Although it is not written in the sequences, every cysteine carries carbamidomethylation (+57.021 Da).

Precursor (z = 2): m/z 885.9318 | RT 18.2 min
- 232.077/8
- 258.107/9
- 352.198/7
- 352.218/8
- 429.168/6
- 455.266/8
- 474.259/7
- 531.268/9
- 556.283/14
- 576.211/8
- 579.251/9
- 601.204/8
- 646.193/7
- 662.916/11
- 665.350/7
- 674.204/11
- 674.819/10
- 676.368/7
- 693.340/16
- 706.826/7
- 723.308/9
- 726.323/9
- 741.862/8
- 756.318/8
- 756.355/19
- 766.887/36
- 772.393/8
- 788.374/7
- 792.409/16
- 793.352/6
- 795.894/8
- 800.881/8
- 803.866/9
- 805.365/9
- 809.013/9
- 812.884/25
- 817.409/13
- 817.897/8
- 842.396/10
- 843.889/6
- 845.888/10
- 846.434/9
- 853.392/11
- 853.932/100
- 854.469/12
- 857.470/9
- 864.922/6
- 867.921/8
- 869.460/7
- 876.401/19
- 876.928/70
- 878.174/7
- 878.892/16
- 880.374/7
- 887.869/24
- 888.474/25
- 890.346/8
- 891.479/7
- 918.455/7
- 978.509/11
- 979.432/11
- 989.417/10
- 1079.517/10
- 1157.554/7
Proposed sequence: HTIFGHVVSGM[Oxidation]DNVNK (prob. 99%)
Modifications: oxidation on M11
Formula: C76H119N23O24S
Share of listed intensity explained: 44%
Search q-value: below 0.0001
Precursor neutral mass: 1769.849 Da
Residues whose order the peaks leave open: F4-G5, G10-D12, N13-N15
Ions assigned:
p-64(2+)	853.932
p-18(2+)	876.928
y14(2+)	766.887
b15(2+)	812.884
b7	792.409
b6	693.340
b5	556.283
y15(2+)	817.409
y9	979.432
b9	978.509
b15-18(2+)	803.866
a6	665.350
b3	352.198
y8	880.374
y4	474.259
b8	891.479
y7	793.352

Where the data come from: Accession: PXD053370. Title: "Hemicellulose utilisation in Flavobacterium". The sample was taken from Flavobacterium sp. F52. Sample conditions: strain: DSM2064 (UW101); material: whole cells; medium: minimal A medium with xyloglucan. The digest was prepared with trypsin. Spectrometer: Orbitrap Fusion.